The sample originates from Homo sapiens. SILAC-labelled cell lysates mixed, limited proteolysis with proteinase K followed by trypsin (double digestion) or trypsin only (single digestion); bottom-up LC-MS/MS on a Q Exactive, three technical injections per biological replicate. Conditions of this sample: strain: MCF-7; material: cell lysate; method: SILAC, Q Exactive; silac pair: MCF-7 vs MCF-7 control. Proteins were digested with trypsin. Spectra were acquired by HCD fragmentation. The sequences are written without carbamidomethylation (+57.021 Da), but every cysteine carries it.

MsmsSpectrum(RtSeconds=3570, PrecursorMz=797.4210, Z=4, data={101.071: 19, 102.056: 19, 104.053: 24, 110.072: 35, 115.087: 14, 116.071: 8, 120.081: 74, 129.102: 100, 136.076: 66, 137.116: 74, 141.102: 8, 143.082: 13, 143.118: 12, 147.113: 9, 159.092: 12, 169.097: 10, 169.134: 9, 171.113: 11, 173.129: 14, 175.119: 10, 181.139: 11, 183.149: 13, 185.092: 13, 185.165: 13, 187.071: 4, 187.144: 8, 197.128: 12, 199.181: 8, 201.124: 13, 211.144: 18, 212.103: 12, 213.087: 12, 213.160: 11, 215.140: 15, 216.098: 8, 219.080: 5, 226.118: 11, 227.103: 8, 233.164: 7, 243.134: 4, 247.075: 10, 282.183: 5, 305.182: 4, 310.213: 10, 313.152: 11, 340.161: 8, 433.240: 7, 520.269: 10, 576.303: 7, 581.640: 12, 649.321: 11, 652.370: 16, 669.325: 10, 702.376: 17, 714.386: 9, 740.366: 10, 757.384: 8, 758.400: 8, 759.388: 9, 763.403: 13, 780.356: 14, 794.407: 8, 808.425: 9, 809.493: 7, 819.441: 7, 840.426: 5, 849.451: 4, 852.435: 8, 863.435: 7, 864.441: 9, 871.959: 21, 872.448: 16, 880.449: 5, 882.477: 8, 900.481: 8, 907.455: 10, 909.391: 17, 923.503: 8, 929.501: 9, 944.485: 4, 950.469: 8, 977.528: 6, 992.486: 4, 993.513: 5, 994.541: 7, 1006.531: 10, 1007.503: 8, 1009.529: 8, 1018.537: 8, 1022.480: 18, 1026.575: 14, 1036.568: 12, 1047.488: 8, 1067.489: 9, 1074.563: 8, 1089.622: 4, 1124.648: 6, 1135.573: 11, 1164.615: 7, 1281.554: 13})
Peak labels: immonium Q at 101.071, immonium E at 102.056, immonium M at 104.053, immonium F at 120.081, y1-H2O at 129.102, y1 at 147.113, a2 at 185.165, y2-NH3 at 201.124, b2 at 213.160, int SGA at 216.098, y3 at 305.182, int PLV at 310.213, int PNQ at 340.161, y5 at 433.240, y6 at 520.269, b15^3 at 581.640, y7 at 649.321, b12^2 at 702.376, y14-NH3^2 at 714.386, y8 at 780.356, b7-H2O at 809.493, b15-NH3^2 at 863.435, b15^2 at 871.959, y9 at 909.391, y10 at 1022.480, y11 at 1135.573
Best candidate: VLEKTKQFIDSNPNQPLVILEMESGASAK
Conf.: 0.90
Other possibilities: none in contention
Formula: C140H232N36O46S
Monoisotopic mass: 3185.6642 Da
Error: -2.9 ppm
Matched intensity: 36%
Source protein: Alanine--tRNA ligase, cytoplasmic (AARS1, P49588)
Location: 841-869
Organism: Homo sapiens
Neutral mass: 3185.655 Da
Order not shown by the fragments: V1-L2, E3-N12, P13-Q15, P16-V18, G25-A26, S27-A28